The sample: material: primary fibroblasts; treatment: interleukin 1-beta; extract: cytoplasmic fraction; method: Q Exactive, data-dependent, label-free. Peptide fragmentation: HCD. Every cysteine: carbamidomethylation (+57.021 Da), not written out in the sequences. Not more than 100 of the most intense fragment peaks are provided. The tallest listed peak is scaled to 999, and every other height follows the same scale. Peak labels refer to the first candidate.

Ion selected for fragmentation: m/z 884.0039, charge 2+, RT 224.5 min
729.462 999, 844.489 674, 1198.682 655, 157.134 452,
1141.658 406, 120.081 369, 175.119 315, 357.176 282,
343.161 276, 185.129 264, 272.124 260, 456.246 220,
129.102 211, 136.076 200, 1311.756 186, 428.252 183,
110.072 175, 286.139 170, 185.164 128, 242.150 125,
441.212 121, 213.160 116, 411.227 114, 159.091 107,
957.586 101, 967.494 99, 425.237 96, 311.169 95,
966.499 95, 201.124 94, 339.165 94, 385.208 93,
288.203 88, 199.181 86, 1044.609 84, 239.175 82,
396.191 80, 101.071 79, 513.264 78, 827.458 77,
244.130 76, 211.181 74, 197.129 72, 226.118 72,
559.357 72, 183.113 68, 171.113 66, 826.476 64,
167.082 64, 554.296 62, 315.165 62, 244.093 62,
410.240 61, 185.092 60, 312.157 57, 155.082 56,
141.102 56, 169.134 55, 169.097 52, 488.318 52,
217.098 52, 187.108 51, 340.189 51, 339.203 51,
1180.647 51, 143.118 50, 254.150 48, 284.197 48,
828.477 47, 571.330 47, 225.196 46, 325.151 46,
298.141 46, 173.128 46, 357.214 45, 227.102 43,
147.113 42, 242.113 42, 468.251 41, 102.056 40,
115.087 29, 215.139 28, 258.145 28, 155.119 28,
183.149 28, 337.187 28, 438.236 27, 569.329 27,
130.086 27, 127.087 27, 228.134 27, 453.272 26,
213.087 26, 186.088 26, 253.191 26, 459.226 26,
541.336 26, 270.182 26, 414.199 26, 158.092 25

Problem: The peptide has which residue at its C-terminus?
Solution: R = arginine.

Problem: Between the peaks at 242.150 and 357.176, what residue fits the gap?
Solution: The step is 115.026; aspartate (D) has residue mass 115.027 and matches it.

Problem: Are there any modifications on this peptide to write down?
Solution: Yes, report deamidation on N11.

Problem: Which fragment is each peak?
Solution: y1 at 175.119 | y2 at 288.203 | y4 at 488.318 | y5 at 559.357 | y7 at 729.462 | y8 at 844.489 | y10 at 1044.609 | y11 at 1141.658 | y11++ at 571.330 | y12 at 1198.682 | y13 at 1311.756 | b2 at 185.129 | b3 at 242.150 | b4 at 357.176 | b5 at 456.246 | b6 at 569.329 | y1-NH3 at 158.092 | y8-H2O at 826.476 | y8-NH3 at 827.458 | b4-H2O at 339.165 | b5-H2O at 438.236 | a2 at 157.134 | a5 at 428.252 | a6 at 541.336 | internal-GP-CO at 127.087 | internal-IG-CO at 143.118 | internal-GP at 155.082 | internal-PS-H2O at 167.082 | internal-IG at 171.113 | internal-SI-CO at 173.128 | internal-SI-H2O at 183.113 | internal-PS at 185.092 | internal-VL-CO at 185.164 | internal-SI at 201.124 | internal-VL at 213.160 | internal-GPS at 242.113 | internal-VLG at 270.182 | internal-GDV at 272.124 | internal-IGD at 286.139 | internal-IGDV at 385.208

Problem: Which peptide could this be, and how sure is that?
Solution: AIGDVLGPSIN(deam)GLASLIR
How sure: firm

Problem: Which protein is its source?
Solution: CD109 antigen (CD109, Q6YHK3), residues 899 to 916.